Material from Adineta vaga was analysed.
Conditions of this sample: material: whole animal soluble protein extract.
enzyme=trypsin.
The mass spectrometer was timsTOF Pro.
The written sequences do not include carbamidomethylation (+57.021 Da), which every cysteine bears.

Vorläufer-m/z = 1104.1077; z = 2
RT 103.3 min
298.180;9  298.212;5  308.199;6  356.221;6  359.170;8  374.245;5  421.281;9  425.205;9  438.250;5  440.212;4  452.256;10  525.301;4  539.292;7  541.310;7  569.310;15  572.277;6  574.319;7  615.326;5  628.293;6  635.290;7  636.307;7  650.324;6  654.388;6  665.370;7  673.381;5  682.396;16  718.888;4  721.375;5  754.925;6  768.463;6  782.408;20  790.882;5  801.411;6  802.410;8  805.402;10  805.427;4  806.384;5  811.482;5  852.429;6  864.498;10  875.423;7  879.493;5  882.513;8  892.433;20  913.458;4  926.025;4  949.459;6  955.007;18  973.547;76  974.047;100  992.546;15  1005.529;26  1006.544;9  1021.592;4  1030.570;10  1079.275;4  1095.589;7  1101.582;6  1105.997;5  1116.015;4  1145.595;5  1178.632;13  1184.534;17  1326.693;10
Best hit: NFPPLISIFPWLPIFYDK
Estimated probability: 98%
Chemical formula: C114H159N21O24
Error: +6.4 ppm
Matched intensity: 47%
Bonds covered: 9 of 17
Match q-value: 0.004
Residues the ladder does not order: N1-F2, P4-L5, S7-I8, P10-L12, P13-I14, Y16-K18
Interpreted peaks: 425.205: y3 | 572.277: y4 | 782.408: y6 | 1178.632: y9 | 973.547: y16++ | 359.170: b3 | 569.310: b5 | 682.396: b6 | 882.513: b8 | 665.370: b6-NH3 | 864.498: b8-H2O | 1095.589: precursor-NH3++ | 308.199: internal PPL | 421.281: internal PPLI | 636.307: internal PIFYD | 974.047: y16++ isotope